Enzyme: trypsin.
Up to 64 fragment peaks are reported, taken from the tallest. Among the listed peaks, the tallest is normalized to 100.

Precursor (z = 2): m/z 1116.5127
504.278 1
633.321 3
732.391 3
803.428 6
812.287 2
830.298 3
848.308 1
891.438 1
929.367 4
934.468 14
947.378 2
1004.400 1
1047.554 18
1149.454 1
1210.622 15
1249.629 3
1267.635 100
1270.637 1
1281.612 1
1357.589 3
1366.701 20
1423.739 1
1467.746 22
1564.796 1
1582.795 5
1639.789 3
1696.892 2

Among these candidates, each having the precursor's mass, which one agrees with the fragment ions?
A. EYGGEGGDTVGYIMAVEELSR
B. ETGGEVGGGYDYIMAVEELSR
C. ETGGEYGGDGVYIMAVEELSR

Answer: A, EYGGEGGDTVGYIMAVEELSR. Series b and y, matched ions: 12 for A, 7 for B and 8 for C.

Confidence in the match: 99%
Peak labels:
m/z 504.28: y4
m/z 633.32: y5
m/z 732.39: y6
m/z 803.43: y7
m/z 848.31: b9-H2O
m/z 934.47: y8
m/z 947.38: b10-H2O
m/z 1004.40: b11-H2O
m/z 1047.55: y9
m/z 1210.62: y10
m/z 1249.63: y11-H2O
m/z 1267.64: y11
m/z 1366.70: y12
m/z 1467.75: y13
m/z 1582.80: y14
m/z 1639.79: y15